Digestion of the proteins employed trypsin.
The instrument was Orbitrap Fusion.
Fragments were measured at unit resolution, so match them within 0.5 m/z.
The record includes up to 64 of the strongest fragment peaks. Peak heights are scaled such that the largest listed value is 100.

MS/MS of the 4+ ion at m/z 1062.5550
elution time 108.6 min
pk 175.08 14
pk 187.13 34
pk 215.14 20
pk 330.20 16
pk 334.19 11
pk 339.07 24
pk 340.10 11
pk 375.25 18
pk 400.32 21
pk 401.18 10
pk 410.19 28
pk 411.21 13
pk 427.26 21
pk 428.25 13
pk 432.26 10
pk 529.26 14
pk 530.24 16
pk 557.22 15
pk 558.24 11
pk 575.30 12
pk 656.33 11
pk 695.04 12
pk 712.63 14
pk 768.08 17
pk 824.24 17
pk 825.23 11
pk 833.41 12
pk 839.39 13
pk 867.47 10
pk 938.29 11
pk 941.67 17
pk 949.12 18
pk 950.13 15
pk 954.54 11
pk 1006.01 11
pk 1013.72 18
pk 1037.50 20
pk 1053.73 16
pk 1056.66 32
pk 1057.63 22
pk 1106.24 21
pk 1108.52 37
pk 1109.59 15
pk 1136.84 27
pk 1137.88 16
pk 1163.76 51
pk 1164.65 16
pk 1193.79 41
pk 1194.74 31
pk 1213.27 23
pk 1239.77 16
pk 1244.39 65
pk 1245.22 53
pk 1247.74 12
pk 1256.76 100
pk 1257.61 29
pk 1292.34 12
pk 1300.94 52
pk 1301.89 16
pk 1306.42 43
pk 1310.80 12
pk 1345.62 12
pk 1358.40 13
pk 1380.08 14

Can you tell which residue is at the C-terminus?
The residue is arginine (R).

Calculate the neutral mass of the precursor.
4246.191 Da, calculated as (m/z − 1.00728) × 4.

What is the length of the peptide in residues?
38 residues in total.

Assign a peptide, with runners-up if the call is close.
TIDLAESHAVAPTVELLTNFVEHLRPALEQLGEYDTVR [0.99]

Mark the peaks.
1244.39 y(21)++
1193.79 y(20)++
1108.52 b(11)
187.13 a(2)
1056.66 b(29)+++
1136.84 y(19)++
1037.50 b(10)
215.14 b(2)
375.25 y(3)
1013.72 y(17)++ or b(28)+++
949.12 y(16)++
768.08 b(15)++
330.20 b(3)
1109.59 b(11) isotope
175.08 y(1)
839.39 y(7)
938.29 b(9)
867.47 b(8) or y(22)+++